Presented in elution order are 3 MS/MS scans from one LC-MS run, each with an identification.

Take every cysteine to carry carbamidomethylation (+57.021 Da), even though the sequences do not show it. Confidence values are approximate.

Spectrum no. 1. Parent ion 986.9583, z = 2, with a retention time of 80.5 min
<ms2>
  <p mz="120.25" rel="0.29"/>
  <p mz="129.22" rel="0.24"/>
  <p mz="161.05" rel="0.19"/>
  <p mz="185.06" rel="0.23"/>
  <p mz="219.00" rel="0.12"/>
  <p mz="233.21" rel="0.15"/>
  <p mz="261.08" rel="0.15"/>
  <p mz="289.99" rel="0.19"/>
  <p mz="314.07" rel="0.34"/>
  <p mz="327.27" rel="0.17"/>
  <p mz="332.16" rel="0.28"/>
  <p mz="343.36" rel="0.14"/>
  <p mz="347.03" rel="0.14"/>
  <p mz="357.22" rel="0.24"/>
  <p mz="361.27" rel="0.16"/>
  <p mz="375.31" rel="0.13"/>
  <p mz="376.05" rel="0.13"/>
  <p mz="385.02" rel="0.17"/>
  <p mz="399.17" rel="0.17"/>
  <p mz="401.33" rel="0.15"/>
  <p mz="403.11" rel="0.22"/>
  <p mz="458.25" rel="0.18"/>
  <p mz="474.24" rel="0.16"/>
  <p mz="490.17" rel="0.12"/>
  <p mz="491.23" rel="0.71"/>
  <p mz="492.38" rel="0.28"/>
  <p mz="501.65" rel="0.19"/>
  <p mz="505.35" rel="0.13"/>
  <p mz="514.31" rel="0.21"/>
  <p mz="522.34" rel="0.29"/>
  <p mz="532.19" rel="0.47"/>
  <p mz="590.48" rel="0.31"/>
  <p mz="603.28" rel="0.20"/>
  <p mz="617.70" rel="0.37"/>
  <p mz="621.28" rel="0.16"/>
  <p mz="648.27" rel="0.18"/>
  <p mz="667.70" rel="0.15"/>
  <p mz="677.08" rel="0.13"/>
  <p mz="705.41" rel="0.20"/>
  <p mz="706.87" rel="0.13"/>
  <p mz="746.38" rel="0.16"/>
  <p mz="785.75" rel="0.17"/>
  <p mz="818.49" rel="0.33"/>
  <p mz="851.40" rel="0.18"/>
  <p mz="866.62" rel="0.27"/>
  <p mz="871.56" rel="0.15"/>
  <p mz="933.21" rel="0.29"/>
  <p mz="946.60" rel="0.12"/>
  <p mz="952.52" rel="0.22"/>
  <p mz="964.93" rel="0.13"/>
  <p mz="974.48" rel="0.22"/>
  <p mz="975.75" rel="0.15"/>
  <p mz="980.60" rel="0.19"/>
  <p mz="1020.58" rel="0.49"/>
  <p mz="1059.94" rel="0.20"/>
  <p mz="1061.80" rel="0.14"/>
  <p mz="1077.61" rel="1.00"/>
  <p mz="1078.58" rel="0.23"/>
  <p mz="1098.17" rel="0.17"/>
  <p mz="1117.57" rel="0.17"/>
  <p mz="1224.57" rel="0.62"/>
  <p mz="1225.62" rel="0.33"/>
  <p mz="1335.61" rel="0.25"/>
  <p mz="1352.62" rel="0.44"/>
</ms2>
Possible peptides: {"EMAAFAQFGSDLDVSTQR": "very high, 99%"}
Ion assignments: 491.23 y4, 590.48 y5, 705.41 y6, 818.49 y7, 1020.58 y9, 1077.61 y10, 1224.57 y11, 1352.62 y12, 677.08 y12++, 261.08 b2, 332.16 b3, 403.11 b4, 621.28 b6, 474.24 y4-NH3, 1335.61 y12-NH3, 314.07 b3-H2O, 385.02 b4-H2O, 532.19 b5-H2O, 603.28 b6-H2O, 233.21 a2, 375.31 a4, 522.34 a5, 120.25 Imm-F, 492.38 y4 M+1, 1078.58 y10 M+1, 1225.62 y11 M+1

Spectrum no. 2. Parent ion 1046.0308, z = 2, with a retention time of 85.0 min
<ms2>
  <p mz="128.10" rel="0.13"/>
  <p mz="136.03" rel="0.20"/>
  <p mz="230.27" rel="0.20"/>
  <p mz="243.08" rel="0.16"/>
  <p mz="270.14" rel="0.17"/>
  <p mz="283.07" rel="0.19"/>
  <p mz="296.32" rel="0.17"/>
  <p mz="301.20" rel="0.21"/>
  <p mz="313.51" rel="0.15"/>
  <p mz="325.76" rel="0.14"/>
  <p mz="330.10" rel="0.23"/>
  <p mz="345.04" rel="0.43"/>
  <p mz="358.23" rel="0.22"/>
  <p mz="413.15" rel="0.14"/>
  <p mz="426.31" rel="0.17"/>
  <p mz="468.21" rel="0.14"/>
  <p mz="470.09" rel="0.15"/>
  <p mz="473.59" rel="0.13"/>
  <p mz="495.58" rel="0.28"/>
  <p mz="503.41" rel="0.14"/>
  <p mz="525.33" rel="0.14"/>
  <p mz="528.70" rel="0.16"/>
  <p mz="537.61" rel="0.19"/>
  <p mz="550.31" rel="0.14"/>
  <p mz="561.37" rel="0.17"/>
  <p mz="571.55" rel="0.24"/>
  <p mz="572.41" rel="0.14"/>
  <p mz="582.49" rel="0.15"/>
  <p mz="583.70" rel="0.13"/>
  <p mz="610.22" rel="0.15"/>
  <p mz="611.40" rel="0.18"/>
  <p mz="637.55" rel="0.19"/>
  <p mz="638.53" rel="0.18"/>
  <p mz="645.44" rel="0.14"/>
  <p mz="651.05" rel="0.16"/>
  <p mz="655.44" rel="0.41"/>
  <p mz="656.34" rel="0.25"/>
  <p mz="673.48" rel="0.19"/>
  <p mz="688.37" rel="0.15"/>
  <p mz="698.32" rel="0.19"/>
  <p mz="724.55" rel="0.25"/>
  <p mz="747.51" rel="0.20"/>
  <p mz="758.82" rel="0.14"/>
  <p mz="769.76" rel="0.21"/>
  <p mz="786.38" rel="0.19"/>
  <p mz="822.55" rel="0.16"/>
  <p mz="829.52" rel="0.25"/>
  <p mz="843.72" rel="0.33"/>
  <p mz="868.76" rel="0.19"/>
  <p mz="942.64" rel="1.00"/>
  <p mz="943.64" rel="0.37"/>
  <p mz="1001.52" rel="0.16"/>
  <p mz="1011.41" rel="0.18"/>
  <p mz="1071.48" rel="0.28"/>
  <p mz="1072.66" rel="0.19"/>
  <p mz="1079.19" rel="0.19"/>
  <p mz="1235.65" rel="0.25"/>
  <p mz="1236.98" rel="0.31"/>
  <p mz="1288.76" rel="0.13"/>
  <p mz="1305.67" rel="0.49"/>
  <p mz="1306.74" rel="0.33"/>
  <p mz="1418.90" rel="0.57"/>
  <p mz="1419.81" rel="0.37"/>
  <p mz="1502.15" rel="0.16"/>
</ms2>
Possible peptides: {"GATGADTVIAYEPVWAIGSGR": "high, 90%"}
Ion assignments: 942.64 y9, 1071.48 y10, 1305.67 y12, 1418.90 y13, 230.27 b3, 358.23 b5, 673.48 b8, 786.38 b9, 301.20 y3-H2O, 1288.76 y12-NH3, 655.44 b8-H2O, 645.44 a8, 136.03 Imm-Y, 943.64 y9 M+1, 1072.66 y10 M+1, 1306.74 y12 M+1, 1419.81 y13 M+1

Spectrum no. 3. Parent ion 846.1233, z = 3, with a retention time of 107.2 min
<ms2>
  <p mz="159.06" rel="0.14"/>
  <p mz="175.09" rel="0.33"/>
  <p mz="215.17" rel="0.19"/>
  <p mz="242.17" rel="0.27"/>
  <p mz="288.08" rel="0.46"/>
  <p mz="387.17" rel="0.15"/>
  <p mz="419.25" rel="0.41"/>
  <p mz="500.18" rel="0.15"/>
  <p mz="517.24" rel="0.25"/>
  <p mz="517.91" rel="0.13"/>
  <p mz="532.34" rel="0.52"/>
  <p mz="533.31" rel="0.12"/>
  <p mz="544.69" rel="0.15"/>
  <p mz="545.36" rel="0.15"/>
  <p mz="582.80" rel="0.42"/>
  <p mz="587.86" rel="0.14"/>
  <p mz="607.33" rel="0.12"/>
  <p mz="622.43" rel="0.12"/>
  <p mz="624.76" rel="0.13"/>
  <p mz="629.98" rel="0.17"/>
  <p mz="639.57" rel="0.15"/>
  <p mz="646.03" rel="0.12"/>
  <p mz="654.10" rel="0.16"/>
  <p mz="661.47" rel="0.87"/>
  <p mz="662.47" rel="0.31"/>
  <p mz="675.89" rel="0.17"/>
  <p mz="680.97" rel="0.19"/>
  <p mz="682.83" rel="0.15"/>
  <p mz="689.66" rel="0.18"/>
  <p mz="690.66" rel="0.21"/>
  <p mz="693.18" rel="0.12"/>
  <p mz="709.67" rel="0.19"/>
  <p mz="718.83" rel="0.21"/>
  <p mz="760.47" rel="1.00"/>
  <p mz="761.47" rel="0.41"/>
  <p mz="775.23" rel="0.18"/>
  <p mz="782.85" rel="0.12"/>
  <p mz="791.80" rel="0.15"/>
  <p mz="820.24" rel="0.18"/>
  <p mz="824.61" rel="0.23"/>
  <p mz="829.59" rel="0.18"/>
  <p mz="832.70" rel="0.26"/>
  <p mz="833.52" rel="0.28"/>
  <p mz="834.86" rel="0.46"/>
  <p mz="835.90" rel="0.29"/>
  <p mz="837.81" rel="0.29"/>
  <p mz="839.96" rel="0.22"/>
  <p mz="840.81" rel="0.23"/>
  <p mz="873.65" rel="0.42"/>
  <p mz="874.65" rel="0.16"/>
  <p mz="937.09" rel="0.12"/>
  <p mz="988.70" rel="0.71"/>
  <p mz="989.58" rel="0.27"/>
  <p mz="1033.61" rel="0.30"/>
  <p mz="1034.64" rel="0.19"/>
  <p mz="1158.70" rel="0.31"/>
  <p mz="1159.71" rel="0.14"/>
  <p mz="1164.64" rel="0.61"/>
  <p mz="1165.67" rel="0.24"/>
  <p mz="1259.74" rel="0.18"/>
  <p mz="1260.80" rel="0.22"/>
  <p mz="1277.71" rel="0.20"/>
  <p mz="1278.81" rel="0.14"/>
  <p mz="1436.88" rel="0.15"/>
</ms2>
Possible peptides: {"LQVEHPVTEMITGLDLVELMIR": "very high, 99%"}
Ion assignments: 175.09 y1, 288.08 y2, 419.25 y3, 532.34 y4, 661.47 y5, 760.47 y6, 873.65 y7, 988.70 y8, 1158.70 y10, 1259.74 y11, 242.17 b2, 607.33 b5, 1033.61 b9, 517.24 b9++, 1164.64 b10, 582.80 b10++, 1277.71 b11, 639.57 b11++, 718.83 b13++, 775.23 b14++, 832.70 b15++, 680.97 b12-H2O++, 533.31 y4 M+1, 662.47 y5 M+1, 761.47 y6 M+1, 874.65 y7 M+1, 989.58 y8 M+1, 1034.64 b9 M+1, 1159.71 y10 M+1, 1165.67 b10 M+1, 1278.81 b11 M+1

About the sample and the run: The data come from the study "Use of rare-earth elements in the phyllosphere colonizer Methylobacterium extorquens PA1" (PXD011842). Species of origin: Methylorubrum extorquens PA1. The sample: strain: PA1; material: bacterial cells; setting: in planta (Arabidopsis thaliana phyllosphere). The peptides come from proteins digested with trypsin. Fragment spectra were generated by HCD and measured on Orbitrap Fusion. The fragment scans are low resolution (about ±0.5 m/z).